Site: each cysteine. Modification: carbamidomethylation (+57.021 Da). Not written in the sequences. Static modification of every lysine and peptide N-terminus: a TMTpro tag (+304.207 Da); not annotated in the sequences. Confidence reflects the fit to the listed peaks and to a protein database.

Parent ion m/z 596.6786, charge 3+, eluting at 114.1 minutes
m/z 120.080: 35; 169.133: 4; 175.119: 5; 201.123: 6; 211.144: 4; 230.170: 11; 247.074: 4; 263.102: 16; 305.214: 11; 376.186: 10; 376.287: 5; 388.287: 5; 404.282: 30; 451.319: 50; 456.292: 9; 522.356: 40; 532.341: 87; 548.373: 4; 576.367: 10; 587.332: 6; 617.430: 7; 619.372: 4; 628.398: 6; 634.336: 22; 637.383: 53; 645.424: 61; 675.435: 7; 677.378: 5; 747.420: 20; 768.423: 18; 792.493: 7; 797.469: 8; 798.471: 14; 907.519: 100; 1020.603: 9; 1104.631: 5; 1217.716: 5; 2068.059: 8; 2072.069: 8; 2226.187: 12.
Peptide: VQIFDLMDAK
Certainty: very strong, 99%
Close rivals: none found
Mods: only the fixed ones
Backbone bonds with an ion: 9 of 9
Precursor neutral mass: 1787.014 Da
Residues the ladder does not order: none
Fragment annotation:
451.319,y1
522.356,y2
637.383,y3
768.423,y4
404.282,b1
532.341,b2
645.424,b3
792.493,b4
907.519,b5
1020.603,b6
619.372,y3-H2O
628.398,b3-NH3
376.287,a1
617.430,a3
247.074,internal-MD
263.102,internal-FD
376.186,internal-IFD
120.080,imm F
305.214,cleaved tag
Likely co-fragmented peptide: EAELLEPLMPAIR (3+, m/z 596.01): y1 175.119, y4 456.292, y5 587.332, b3 634.336, b4 747.420, y7 797.469

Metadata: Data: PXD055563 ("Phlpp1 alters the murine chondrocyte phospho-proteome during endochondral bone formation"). Sample organism: Mus musculus. Digestion protease: trypsin. Instrument for these spectra: Orbitrap Fusion Lumos.